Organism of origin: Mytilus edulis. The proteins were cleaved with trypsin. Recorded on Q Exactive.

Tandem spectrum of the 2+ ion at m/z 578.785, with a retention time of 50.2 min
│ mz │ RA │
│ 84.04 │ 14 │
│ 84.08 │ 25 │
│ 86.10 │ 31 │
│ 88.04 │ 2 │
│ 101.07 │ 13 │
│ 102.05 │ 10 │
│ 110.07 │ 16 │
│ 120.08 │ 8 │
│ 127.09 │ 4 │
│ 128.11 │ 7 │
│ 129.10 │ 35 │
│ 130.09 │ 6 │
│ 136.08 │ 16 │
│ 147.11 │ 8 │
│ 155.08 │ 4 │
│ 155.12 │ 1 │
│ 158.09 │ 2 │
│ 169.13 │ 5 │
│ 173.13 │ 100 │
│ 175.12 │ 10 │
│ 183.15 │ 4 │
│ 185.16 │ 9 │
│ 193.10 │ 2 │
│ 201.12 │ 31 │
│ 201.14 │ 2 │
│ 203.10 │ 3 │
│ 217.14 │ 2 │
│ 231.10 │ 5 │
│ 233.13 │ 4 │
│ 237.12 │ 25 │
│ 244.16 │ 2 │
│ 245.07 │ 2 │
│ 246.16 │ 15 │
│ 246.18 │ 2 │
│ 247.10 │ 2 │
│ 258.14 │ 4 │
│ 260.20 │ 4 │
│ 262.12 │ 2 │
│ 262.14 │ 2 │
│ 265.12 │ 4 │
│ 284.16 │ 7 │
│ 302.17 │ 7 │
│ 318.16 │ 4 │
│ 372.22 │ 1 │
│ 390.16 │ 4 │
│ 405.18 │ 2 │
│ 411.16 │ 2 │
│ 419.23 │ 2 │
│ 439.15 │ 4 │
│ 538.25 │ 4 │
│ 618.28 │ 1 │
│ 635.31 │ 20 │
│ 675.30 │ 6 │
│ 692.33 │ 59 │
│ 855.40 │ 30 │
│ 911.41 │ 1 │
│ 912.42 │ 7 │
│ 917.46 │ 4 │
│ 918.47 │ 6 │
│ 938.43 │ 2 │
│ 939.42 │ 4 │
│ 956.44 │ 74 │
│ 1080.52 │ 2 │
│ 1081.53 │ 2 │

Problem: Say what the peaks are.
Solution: 84.04 = immonium E-H2O; 102.05 = immonium E; 127.09 = internal GP-CO; 136.08 = immonium Y; 155.08 = internal GP; 158.09 = y1-NH3; 173.13 = a2; 175.12 = y1; 201.12 = b2; 237.12 = internal TY-CO; 246.16 = y2; 265.12 = internal TY; 284.16 = b3-H2O; 302.17 = b3; 318.16 = y5++; 390.16 = internal PYE; 618.28 = y5-NH3; 635.31 = y5; 675.30 = y6-NH3; 692.33 = y6; 855.40 = y7; 911.41 = b8; 938.43 = y8-H2O; 939.42 = y8-NH3; 956.44 = y8

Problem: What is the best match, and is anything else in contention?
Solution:
* TVTYGPYEAR: high, 99%